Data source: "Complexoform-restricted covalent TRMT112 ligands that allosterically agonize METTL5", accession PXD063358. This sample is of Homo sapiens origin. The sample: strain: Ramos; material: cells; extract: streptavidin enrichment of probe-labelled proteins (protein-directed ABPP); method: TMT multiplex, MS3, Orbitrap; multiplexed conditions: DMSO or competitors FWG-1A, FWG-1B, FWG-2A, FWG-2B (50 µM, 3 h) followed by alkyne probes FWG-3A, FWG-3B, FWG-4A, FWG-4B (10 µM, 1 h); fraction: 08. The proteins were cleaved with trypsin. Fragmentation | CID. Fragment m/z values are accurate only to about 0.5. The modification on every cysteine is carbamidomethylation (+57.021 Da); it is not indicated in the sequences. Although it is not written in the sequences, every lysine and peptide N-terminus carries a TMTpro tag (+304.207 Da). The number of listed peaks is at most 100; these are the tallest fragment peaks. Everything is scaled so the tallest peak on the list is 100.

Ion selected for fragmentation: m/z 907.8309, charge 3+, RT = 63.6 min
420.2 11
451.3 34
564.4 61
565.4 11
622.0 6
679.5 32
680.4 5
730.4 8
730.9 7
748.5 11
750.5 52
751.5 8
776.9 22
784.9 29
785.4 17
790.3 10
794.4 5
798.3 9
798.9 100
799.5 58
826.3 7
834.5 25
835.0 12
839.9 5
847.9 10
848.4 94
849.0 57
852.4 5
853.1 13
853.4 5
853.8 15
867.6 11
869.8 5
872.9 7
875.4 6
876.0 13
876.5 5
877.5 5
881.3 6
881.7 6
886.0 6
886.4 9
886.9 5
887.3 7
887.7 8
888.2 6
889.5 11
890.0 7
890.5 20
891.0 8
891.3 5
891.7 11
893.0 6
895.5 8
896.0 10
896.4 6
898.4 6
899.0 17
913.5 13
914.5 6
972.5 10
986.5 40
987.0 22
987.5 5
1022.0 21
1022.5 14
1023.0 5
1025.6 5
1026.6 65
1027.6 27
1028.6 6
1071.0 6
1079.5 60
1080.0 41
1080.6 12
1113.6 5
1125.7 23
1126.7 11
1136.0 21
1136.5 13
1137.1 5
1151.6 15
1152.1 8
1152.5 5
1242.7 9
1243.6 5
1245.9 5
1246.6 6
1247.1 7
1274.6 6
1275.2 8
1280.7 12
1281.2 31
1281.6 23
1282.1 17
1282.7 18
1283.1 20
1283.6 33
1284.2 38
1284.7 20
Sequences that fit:
  DKFNECGHVLYADIK	almost certain
PTMs: only the fixed ones | Chemical formula: C104[13C]21H196N24[15N]6O34S | Mass error: -2.5 ppm | Backbone bonds with an ion: 11 of 14 | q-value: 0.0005 | Order not fixed by the main ion series: K2-N4, C6-G7
Matched peaks: 451.3 is y1 | 564.4 is y2 | 679.5 is y3 | 750.5 is y4 | 913.5 is y5 | 1026.6 is y6 | 1125.7 is y7 | 1151.6 is y14(2+) | 420.2 is b1 | 1113.6 is b4 | 1242.7 is b5 | 622.0 is b5(2+) | 730.4 is b7(2+) | 798.9 is b8(2+) | 848.4 is b9(2+) | 986.5 is b11(2+) | 1022.0 is b12(2+) | 1079.5 is b13(2+) | 1136.0 is b14(2+) | 895.5 is y5-H2O | 853.1 is y12-H2O(2+) | 834.5 is b2-H2O | 896.0 is b10-H2O(2+) | 565.4 is y2 iso1 | 680.4 is y3 iso1 | 751.5 is y4 iso1 | 914.5 is y5 iso1 | 1027.6 is y6 iso1 | 1126.7 is y7 iso1 | 1243.6 is b5 iso1